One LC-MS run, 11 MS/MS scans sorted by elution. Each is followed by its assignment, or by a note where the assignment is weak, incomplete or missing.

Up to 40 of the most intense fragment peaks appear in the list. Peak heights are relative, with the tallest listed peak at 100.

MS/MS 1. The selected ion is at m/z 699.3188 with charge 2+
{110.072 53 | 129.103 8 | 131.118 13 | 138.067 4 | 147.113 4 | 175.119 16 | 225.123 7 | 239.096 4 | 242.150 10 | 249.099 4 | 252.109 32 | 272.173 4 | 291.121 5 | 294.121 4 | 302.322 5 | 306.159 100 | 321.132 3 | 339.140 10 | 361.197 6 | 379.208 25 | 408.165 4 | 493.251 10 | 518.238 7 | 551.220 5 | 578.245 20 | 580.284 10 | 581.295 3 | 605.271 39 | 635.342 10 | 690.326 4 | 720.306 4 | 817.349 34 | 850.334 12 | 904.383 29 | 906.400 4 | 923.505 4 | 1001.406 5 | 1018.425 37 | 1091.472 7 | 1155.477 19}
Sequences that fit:
  LQHNSPDSPDMR isolated at M+1 [99%]
Intensity explained: 82%
Backbone bonds with an ion: 8 of 11
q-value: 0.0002
Order not fixed by the main ion series: L1-Q2, P6-D7, P9-D10
What each peak is:
- 175.119: y1
- 306.159: y2
- 518.238: y4
- 605.271: y5
- 817.349: y7
- 904.383: y8
- 1018.425: y9
- 1155.477: y10
- 578.245: y10++
- 242.150: b2
- 379.208: b3
- 493.251: b4
- 580.284: b5
- 1091.472: b10
- 1001.406: y9-NH3
- 225.123: b2-NH3
- 361.197: b3-H2O
- 252.109: internal HN
- 321.132: internal HNS-H2O
- 339.140: internal HNS
- 110.072: H immonium

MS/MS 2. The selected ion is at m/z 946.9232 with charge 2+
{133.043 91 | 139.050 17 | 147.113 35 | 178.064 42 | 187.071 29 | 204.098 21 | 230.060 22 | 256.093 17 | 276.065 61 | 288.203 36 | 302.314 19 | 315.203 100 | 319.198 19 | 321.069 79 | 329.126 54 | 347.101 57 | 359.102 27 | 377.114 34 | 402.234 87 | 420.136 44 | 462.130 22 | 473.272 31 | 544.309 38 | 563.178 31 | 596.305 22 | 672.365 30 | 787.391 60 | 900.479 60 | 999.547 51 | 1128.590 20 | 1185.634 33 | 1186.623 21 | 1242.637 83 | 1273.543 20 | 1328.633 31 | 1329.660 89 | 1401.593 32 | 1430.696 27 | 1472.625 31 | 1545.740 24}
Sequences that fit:
  DAC[Carbamidomethyl]DTSGGEVIDQAASPAK isolated at M+1 [99%]
Intensity explained: 64%
Backbone bonds with an ion: 15 of 18
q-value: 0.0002
Order not fixed by the main ion series: D1-A2, P17-A18
What each peak is:
- 147.113: y1
- 315.203: y3
- 402.234: y4
- 473.272: y5
- 544.309: y6
- 672.365: y7
- 787.391: y8
- 900.479: y9
- 999.547: y10
- 1128.590: y11
- 1242.637: y13
- 1329.660: y14
- 1545.740: y16
- 187.071: b2
- 347.101: b3
- 462.130: b4
- 563.178: b5
- 276.065: internal C[Carbamidomethyl]D
- 359.102: internal C[Carbamidomethyl]DT-H2O
- 377.114: internal C[Carbamidomethyl]DT
- 133.043: C(cam) immonium

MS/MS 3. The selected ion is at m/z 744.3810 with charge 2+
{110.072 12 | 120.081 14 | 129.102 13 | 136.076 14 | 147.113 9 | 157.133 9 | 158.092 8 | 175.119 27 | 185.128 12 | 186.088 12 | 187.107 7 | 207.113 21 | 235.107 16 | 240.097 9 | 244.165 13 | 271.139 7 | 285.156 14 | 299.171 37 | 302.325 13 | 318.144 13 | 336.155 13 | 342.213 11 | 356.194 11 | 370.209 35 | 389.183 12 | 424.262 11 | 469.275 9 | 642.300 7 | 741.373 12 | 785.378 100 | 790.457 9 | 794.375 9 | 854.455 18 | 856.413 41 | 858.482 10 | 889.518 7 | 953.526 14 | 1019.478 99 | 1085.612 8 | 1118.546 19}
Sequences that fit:
  ALNAVYAPPSEAER [90%]
Intensity explained: 66%
Backbone bonds with an ion: 7 of 13
Order not fixed by the main ion series: A1-L2, P8-E13
What each peak is:
- 175.119: y1
- 785.378: y7
- 856.413: y8
- 1019.478: y9
- 1118.546: y10
- 185.128: b2
- 299.171: b3
- 370.209: b4
- 469.275: b5
- 158.092: y1-NH3
- 157.133: a2
- 342.213: a4
- 186.088: internal NA
- 207.113: internal YA-CO
- 235.107: internal YA
- 285.156: internal NAV
- 136.076: Y immonium

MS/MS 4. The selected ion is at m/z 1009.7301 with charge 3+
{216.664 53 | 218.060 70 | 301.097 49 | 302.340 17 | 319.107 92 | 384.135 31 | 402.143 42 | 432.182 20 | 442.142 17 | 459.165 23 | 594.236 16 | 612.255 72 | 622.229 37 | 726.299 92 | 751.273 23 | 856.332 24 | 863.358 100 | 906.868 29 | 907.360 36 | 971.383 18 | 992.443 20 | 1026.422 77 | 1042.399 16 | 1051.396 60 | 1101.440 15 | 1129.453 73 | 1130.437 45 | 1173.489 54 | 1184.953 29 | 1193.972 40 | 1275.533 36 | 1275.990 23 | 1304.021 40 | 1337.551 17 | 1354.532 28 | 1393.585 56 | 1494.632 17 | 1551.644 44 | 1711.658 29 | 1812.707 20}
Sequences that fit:
  C[Carbamidomethyl]GTTGYEGVC[Carbamidomethyl]ETC[Carbamidomethyl]GTGYFYHNGGC[Carbamidomethyl]YR isolated at M+1 [99%]
Intensity explained: 82%
Backbone bonds with an ion: 17 of 25
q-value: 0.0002
Order not fixed by the main ion series: C1-G2, G5-Y6, G8-V9, G16-Y17, G22-R26
What each peak is:
- 612.255: y5
- 726.299: y6
- 863.358: y7
- 432.182: y7++
- 1026.422: y8
- 1173.489: y9
- 1393.585: y11
- 1494.632: y12
- 1551.644: y13
- 1711.658: y14
- 856.332: y14++
- 1812.707: y15
- 906.868: y15++
- 971.383: y16++
- 1051.396: y17++
- 1129.453: y19++
- 1193.972: y20++
- 1304.021: y22++
- 1354.532: y23++
- 218.060: b2
- 319.107: b3
- 1042.399: y17-H2O++
- 1184.953: y20-H2O++
- 301.097: b3-H2O
- 402.143: b4-H2O
- 459.165: b5-H2O
- 622.229: b6-H2O
- 751.273: b7-H2O
- 907.360: b9-H2O

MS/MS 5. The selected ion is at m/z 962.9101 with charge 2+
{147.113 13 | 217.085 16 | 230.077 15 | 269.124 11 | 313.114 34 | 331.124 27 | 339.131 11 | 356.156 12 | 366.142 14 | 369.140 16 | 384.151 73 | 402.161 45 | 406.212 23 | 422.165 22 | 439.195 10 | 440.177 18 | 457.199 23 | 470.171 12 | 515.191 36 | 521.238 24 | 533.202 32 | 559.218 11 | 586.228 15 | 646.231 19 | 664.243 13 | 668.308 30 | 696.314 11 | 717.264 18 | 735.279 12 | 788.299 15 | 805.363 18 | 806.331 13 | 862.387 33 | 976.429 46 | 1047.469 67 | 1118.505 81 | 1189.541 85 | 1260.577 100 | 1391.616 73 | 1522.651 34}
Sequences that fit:
  DGGTAMMAAAANGHFDC[Carbamidomethyl]VK isolated at M+1 [99%]
Intensity explained: 83%
Backbone bonds with an ion: 15 of 18
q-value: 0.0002
Order not fixed by the main ion series: D1-G3, C17-V18
What each peak is:
- 147.113: y1
- 406.212: y3
- 521.238: y4
- 668.308: y5
- 805.363: y6
- 862.387: y7
- 976.429: y8
- 1047.469: y9
- 1118.505: y10
- 1189.541: y11
- 1260.577: y12
- 1391.616: y13
- 696.314: y13++
- 1522.651: y14
- 230.077: b3
- 331.124: b4
- 402.161: b5
- 533.202: b6
- 664.243: b7
- 735.279: b8
- 313.114: b4-H2O
- 384.151: b5-H2O
- 515.191: b6-H2O
- 646.231: b7-H2O
- 717.264: b8-H2O
- 788.299: b9-H2O

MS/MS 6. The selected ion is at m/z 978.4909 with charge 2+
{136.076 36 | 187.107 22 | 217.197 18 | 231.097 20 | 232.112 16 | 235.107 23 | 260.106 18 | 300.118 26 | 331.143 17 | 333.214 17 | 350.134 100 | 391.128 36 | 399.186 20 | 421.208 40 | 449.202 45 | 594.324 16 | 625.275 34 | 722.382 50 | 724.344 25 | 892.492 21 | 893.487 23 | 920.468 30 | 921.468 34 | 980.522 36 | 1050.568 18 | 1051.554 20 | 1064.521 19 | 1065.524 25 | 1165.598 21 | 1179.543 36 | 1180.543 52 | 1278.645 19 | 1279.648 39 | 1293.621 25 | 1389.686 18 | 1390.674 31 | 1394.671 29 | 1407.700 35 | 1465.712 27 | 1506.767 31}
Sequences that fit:
  YADVVQNN[Deamidated]ASGIGANFSVK isolated at M+1 [75%]
  YADVVQNNASGIGANFSVK isolated at M+2 [5%]
  YADVVQN[Deamidated]NASGIGANFSVK isolated at M+1 [5%]
  something unlisted [15%]
The extra dalton could be deamidation or an isotope peak.
From protein: EH domain binding protein epsin 2 (QR46_1178, A0A132NXL9)
Residues: 159-177
Taxon: Giardia duodenalis
What each peak is, assuming the first:
- 333.214: y3
- 594.324: y5
- 722.382: y7
- 892.492: y9
- 1050.568: y11
- 1165.598: y12
- 1279.648: y13
- 1407.700: y14
- 1506.767: y15
- 235.107: b2
- 350.134: b3
- 449.202: b4
- 1389.686: y14-H2O
- 1390.674: y14-NH3
- 421.208: a4
- 187.107: internal SV
- 136.076: Y immonium

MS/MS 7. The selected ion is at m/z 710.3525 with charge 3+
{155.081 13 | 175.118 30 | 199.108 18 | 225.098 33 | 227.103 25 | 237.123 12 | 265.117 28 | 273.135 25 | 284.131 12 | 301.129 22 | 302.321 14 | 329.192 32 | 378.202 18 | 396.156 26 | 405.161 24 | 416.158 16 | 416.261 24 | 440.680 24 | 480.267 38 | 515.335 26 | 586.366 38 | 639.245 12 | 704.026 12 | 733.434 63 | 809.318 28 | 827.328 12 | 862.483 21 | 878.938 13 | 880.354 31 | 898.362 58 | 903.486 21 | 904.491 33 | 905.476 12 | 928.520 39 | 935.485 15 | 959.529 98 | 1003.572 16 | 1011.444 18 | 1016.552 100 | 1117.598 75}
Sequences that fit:
  SHNAGDGSTALTGPEFAVQLR isolated at M+1 [99%]
Intensity explained: 67%
Backbone bonds with an ion: 12 of 20
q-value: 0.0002
Order not fixed by the main ion series: S1-H2, N3-G7, S8-T9, A17-V18, Q19-L20
What each peak is:
- 175.118: y1
- 416.261: y3
- 586.366: y5
- 733.434: y6
- 862.483: y7
- 959.529: y8
- 480.267: y8++
- 1016.552: y9
- 1117.598: y10
- 225.098: b2
- 639.245: b7
- 827.328: b9
- 898.362: b10
- 1011.444: b11
- 809.318: b9-H2O
- 405.161: b9-H2O++
- 880.354: b10-H2O
- 440.680: b10-H2O++
- 155.081: internal GP
- 199.108: internal PE-CO
- 227.103: internal PE

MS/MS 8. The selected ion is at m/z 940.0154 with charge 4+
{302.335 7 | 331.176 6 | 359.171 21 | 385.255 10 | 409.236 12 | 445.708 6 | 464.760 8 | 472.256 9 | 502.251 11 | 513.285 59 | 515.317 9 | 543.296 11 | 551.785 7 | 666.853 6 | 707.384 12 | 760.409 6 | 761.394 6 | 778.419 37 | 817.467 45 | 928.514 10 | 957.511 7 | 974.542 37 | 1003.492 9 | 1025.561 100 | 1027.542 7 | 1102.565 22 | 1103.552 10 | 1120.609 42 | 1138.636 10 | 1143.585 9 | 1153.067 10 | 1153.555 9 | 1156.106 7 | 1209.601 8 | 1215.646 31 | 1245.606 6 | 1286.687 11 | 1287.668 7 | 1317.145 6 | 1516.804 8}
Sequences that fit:
  QVHISAAAPVPNFLAPPATGHSGGGALVIPPQTSPSIAK isolated at M+1 [90%]
Intensity explained: 65%
Backbone bonds with an ion: 10 of 38
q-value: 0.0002
Order not fixed by the main ion series: Q1-A7, P9-V10, P11-F13, P16-V28, P31-S34, P35-K39
What each peak is:
- 515.317: y5
- 928.514: y9
- 464.760: y9++
- 1025.561: y10
- 513.285: y10++
- 1138.636: y11
- 1120.609: y24++
- 1156.106: y25++
- 707.384: b7
- 778.419: b8
- 974.542: b10
- 666.853: b13++
- 1516.804: b15
- 760.409: b8-H2O
- 761.394: b8-NH3
- 957.511: b10-NH3
- 1102.565: b23-NH3++
- 359.171: internal PNF
- 472.256: internal PNFL
- 543.296: internal PNFLA

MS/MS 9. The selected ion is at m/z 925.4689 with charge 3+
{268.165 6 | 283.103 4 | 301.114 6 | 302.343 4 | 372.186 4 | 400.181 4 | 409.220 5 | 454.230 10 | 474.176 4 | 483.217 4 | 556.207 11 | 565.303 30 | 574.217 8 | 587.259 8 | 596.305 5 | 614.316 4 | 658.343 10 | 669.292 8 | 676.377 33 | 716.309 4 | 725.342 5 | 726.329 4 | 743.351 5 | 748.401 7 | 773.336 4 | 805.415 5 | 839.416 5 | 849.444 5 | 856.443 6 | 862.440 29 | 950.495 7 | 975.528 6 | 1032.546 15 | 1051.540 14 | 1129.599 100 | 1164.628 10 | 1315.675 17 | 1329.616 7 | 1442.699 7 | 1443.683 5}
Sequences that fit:
  EGNITLELGC[Carbamidomethyl]QQIWPGLGEPVASFR isolated at M+3 [90%]
Intensity explained: 64%
Backbone bonds with an ion: 9 of 24
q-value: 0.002
From protein: Desulfoferrodoxin (QR46_1931, A0A132NVF2)
Residues: 82-106
Taxon: Giardia duodenalis
Order not fixed by the main ion series: E1-N3, I4-I13, P20-A22, S23-R25
What each peak is:
- 409.220: y3
- 676.377: y6
- 805.415: y7
- 862.440: y8
- 975.528: y9
- 1032.546: y10
- 1129.599: y11
- 565.303: y11++
- 1315.675: y12
- 658.343: y12++
- 301.114: b3
- 283.103: b3-H2O
- 268.165: internal PGL
- 454.230: internal PGLGE
- 474.176: internal GC[Carbamidomethyl]QQ

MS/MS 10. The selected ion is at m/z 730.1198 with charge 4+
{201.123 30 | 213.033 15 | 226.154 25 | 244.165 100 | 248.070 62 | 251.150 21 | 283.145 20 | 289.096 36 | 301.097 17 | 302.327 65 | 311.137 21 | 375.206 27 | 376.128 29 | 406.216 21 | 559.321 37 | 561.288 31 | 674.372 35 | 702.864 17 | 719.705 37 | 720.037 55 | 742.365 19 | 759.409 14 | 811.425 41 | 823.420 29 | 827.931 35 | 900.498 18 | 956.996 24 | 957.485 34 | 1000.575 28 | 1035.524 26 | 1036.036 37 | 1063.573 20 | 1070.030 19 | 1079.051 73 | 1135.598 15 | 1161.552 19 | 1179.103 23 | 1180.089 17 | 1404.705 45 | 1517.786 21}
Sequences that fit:
  IASC[Carbamidomethyl]QSLSGTGSLHIGFEFLHLWMPK isolated at M+1 [90%]
Intensity explained: 68%
Backbone bonds with an ion: 12 of 25
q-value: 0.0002
From protein: Aspartate aminotransferase (QR46_2585, A0A132NTM9)
Residues: 99-124
Taxon: Giardia duodenalis
Order not fixed by the main ion series: I1-Q5, G9-L13, G16-L20, P25-K26
What each peak is:
- 244.165: y2
- 375.206: y3
- 561.288: y4
- 674.372: y5
- 811.425: y6
- 406.216: y6++
- 1404.705: y11
- 702.864: y11++
- 1517.786: y12
- 759.409: y12++
- 827.931: y13++
- 1035.524: y18++
- 1079.051: y19++
- 719.705: y19+++
- 1135.598: y20++
- 1179.103: y21++
- 226.154: y2-H2O
- 1070.030: y19-H2O++
- 742.365: b7-H2O
- 201.123: internal SL
- 248.070: internal SC[Carbamidomethyl]
- 251.150: internal LH
- 289.096: internal C[Carbamidomethyl]Q
- 376.128: internal SC[Carbamidomethyl]Q
- 720.037: y19+++ M+1

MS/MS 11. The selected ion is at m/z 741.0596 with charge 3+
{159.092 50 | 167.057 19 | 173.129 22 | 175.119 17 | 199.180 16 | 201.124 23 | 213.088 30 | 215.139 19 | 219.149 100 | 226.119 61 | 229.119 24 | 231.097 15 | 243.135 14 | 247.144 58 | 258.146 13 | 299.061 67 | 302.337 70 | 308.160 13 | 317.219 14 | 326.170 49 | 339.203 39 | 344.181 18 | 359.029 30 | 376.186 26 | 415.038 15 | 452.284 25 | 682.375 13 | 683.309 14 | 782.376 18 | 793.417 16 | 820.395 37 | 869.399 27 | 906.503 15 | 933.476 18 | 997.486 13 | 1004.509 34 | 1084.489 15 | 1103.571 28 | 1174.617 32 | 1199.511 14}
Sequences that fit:
  ETLLPQILLDNTSVEEFMK isolated at M+1 [90%]
Intensity explained: 19%
Backbone bonds with an ion: 8 of 18
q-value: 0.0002
Order not fixed by the main ion series: E1-T2, L4-Q6, N11-T12, E15-K19
What each peak is:
- 683.309: y5
- 782.376: y6
- 869.399: y7
- 1084.489: y9
- 1199.511: y10
- 231.097: b2
- 344.181: b3
- 682.375: b6
- 213.088: b2-H2O
- 326.170: b3-H2O

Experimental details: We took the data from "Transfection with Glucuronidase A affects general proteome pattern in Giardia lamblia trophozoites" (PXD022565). The sample comes from Giardia duodenalis assemblage B. Sample conditions: strain: WBC6; material: trophozoites; genotype: wild type (untransfected); medium: modified TYI-S-33. The digest was prepared with trypsin. Setup: Q Exactive HF, HCD.